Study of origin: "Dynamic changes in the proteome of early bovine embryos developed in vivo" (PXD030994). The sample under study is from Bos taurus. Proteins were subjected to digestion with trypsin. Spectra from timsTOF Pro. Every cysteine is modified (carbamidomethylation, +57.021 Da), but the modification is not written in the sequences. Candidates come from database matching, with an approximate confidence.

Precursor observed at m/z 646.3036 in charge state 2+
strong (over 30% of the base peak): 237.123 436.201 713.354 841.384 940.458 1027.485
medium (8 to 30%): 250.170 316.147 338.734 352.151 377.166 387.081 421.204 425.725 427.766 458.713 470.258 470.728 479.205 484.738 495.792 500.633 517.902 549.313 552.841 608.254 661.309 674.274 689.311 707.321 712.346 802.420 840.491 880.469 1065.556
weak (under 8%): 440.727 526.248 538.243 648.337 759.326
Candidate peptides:
#1 TYSVEYLDSSK, very high
Mods: none
Theoretical neutral mass: 1290.5980 Da
Mass error: -4.1 ppm
Backbone bonds with an ion: 5 of 10
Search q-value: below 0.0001
Organism: Bos taurus
Neutral mass: 1290.593 Da
Explained peaks: {"1027.49": "y9", "841.38": "y7", "237.12": "a2", "436.20": "y4", "940.46": "y8", "316.15": "internal-SVE", "352.15": "b3", "712.35": "y6", "421.20": "y7^2+", "470.73": "y8^2+"}